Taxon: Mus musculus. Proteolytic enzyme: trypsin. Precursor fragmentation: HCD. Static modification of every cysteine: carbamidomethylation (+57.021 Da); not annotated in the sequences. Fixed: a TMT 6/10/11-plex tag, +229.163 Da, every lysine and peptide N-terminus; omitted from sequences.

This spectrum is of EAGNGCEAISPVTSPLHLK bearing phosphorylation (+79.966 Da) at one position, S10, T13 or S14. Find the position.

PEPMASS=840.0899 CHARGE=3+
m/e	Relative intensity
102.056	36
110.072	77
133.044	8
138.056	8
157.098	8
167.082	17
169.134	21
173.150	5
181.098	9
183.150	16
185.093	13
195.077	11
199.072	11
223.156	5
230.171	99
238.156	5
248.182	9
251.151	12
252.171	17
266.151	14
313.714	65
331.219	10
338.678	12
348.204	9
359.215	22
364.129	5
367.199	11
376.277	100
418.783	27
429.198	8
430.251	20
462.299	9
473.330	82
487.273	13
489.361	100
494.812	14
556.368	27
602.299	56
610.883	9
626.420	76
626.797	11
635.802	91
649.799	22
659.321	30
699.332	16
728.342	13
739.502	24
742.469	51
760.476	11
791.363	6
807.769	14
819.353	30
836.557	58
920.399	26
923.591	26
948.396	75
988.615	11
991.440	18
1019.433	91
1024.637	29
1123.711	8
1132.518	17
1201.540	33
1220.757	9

What is seen for y9(2+) at 610.883, y7 at 1024.637 and y9 at 1220.757 fits S10 and does not fit T13. The ions y9(2+) at 610.883, y6 at 923.591 and y7 at 1024.637 fit S10 and not S14. Result: site S10, EAGNGCEAIS(ph)PVTSPLHLK.

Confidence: 90%
Peak assignments: immonium E 102.06 | immonium H 110.07 | immonium C(cam) 133.04 | intact tag 230.17 | y3(2+) 313.71 | a1 331.22 | int PLH 348.20 | b1 359.22 | int S(ph)PV 364.13 | y1 376.28 | y5(2+) 418.78 | b2 430.25 | y6(2+) 462.30 | b3 487.27 | y2 489.36 | y9(2+) 610.88 | y3 626.42 | y4 739.50 | y5 836.56 | y6 923.59 | y7 1024.64 | y8 1123.71 | y9 1220.76